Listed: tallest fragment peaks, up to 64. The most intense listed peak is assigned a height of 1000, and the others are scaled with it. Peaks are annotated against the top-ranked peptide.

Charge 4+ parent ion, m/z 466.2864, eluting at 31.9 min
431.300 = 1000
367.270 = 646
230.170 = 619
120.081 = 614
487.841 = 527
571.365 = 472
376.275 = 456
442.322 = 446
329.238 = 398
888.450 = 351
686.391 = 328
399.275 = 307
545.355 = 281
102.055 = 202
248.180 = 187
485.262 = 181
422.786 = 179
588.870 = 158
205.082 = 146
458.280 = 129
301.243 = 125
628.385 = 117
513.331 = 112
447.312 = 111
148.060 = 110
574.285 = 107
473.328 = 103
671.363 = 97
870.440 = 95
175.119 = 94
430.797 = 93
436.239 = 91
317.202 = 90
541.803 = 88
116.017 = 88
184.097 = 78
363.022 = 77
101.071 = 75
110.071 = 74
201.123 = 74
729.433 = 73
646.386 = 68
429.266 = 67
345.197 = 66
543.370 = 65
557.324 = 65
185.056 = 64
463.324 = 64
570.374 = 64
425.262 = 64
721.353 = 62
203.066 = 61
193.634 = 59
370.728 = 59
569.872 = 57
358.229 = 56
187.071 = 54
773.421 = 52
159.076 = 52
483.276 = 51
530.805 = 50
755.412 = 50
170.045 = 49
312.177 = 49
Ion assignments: 376.275 (y1) | 367.270 (y2^2+) | 431.300 (y3^2+) | 487.841 (y4^2+) | 545.355 (y5^2+) | 588.870 (y6^2+) | 646.386 (y7^2+) | 329.238 (b1) | 442.322 (b2) | 571.365 (b3) | 686.391 (b4) | 773.421 (b5) | 888.450 (b6) | 422.786 (y3-17^2+) | 755.412 (b5-18) | 870.440 (b6-18) | 301.243 (a1) | 543.370 (a3) | 185.056 (internal DS-18) | 203.066 (internal DS) | 101.071 (imm(Q)) | 102.055 (imm(E)) | 230.170 (cleaved tag)
Possible peptides:
#1 (tmt)-VLEDSDLQK(tmt)K(tmt) - 99%
Chemical formula: C74[13C]12H147N16[15N]3O25
Monoisotopic mass: 1861.1129 Da
Error: +1.9 ppm
Matched intensity: 61%
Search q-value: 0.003
Stretches of unproven order: none

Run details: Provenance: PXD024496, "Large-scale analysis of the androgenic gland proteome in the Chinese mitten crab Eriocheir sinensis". Organism: Eriocheir sinensis. Experimental condition: material: androgenic gland. The protease here was trypsin. Recorded with HCD fragmentation (instrument: Q Exactive HF).